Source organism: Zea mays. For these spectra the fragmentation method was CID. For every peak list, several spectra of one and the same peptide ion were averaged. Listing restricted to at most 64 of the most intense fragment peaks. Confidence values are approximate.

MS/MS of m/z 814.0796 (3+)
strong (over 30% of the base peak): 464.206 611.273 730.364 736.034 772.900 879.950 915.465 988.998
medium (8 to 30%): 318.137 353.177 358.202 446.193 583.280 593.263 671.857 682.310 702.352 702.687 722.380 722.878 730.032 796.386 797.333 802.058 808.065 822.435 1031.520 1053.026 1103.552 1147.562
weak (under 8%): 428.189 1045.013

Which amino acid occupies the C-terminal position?
Lysine (K)

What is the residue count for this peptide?
22 amino acid residues.

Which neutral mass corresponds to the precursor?
The m/z less the proton mass (1.00728), all multiplied by 3, is 2439.217 Da.

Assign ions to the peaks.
[(358.20, "y3 +PNK"), (1031.52, "y9"), (671.86, "y12^2 +PLT"), (722.38, "y13^2 +T"), (772.90, "y14^2 +T"), (822.44, "y15^2 +V"), (879.95, "y16^2 +D"), (915.47, "y17^2 +A"), (989.00, "y18^2 +F"), (1053.03, "y19^2 +Q"), (702.35, "y19^3"), (1103.55, "y20^2 +T"), (736.03, "y20^3"), (464.21, "b4"), (611.27, "b5 +F"), (682.31, "b6 +A"), (797.33, "b7 +D"), (318.14, "b3-H2O"), (446.19, "b4-H2O"), (593.26, "b5-H2O"), (583.28, "a5"), (808.07, "parent-H2O^3"), (702.69, "y19^3+i"), (722.88, "y13^2+i")]

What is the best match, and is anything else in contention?
FSTQFADVTTPLTSSLEKEPNK
Certainty: near certain